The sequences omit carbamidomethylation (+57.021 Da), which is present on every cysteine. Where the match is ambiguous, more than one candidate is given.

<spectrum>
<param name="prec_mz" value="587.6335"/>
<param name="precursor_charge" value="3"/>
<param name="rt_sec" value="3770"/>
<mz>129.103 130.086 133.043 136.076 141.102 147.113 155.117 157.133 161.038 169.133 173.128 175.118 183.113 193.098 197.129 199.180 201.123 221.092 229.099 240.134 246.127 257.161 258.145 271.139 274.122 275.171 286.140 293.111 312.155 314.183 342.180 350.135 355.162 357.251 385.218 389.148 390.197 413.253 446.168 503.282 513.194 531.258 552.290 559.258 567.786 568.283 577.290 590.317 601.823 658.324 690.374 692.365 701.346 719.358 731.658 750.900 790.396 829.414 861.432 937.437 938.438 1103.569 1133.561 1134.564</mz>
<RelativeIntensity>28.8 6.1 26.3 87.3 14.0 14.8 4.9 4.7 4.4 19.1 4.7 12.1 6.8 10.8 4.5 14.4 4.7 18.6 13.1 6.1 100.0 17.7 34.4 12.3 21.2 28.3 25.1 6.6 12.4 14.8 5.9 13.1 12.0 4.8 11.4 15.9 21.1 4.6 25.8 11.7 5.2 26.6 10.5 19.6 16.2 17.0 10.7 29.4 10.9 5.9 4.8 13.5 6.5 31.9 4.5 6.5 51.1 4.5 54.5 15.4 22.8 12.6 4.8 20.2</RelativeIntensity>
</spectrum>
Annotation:
246.127	a2
861.432	y8
790.396	y7
258.145	y2-17
719.358	y6
590.317	y5
129.103	y1-18
275.171	y2
531.258	a5
133.043	a1
446.168	b4
286.140	internal-LDG
274.122	b2
390.197	y3
559.258	b5
257.161	y2-18
389.148	b3
314.183	internal-K[GG]A
147.113	y1
1103.569	y9
503.282	y4
385.218	internal-K[GG]AA
601.823	y10^2+
577.290	b10-18^2+
552.290	y9^2+
183.113	internal-SI-18
701.346	y6-18
130.086	y1-17
658.324	b6
201.123	internal-SI
173.128	internal-SI-28
413.253	internal-VK[GG]A
Sequences that fit:
* CLDGIVK[GG]AAESIDQK: 99%
Modified residues: a diglycine remnant of ubiquitin on K7
Chemical formula: C73H125N21O27S
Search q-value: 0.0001
Protein: Formin-binding protein 1 (Fnbp1, Q80TY0)
Observed mass: 1759.879 Da
Stretches of unproven order: C1-L2

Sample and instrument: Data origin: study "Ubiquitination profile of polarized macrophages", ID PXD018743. Source organism: Mus musculus. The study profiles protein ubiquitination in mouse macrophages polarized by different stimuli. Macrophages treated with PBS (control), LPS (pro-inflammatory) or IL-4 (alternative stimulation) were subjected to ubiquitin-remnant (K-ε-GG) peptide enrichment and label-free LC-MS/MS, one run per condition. Recorded for this sample: material: macrophages; treatment: vehicle (PBS); extract: K-ε-GG ubiquitin remnant peptide enrichment. Digest: trypsin. Recorded with HCD fragmentation (instrument: Q Exactive).